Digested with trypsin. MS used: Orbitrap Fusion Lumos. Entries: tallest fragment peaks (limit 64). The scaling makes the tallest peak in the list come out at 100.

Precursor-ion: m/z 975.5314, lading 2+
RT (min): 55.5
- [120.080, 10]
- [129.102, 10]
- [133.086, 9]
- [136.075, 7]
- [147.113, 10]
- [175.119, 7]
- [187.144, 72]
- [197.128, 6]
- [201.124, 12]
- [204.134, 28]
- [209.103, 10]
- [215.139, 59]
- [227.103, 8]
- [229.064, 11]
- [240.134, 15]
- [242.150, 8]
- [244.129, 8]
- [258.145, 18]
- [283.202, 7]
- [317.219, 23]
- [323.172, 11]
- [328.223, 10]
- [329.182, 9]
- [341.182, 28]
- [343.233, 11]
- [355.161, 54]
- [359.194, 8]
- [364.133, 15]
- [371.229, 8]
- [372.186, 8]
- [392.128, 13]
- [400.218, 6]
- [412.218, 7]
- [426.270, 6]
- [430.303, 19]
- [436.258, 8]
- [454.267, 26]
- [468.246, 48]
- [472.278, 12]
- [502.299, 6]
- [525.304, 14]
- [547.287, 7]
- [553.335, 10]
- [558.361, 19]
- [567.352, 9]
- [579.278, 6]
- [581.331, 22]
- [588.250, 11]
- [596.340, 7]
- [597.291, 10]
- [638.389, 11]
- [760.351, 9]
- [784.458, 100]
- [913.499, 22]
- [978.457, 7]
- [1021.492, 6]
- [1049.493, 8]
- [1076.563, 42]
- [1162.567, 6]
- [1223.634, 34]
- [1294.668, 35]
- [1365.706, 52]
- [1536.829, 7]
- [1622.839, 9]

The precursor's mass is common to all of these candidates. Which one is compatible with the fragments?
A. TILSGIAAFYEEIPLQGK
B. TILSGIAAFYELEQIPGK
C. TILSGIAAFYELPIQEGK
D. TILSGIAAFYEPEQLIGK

Best fit: D
How many b and y ions does each candidate match? 12 for A, 12 for B, 12 for C and 15 for D.

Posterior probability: 99%
Identified fragments: 120.080: Imm-F, 129.102: y1-18, 136.075: Imm-Y, 147.113: y1, 187.144: a2, 197.128: b2-18, 201.124: LS internal, 204.134: y2, 215.139: b2, 227.103: EP internal, 240.134: LSG-18 internal, 242.150: QL internal, 258.145: LSG internal, 317.219: y3, 328.223: b3, 329.182: SGIA internal, 355.161: PEQ internal, 371.229: ILSG internal, 430.303: y4, 454.267: b5-18, 468.246: PEQL internal, 472.278: b5, 558.361: y5, 567.352: b6-18, 581.331: PEQLI internal, 638.389: b7-18, 784.458: y7, 913.499: y8, 1076.563: y9, 1223.634: y10, 1294.668: y11, 1365.706: y12, 1622.839: y15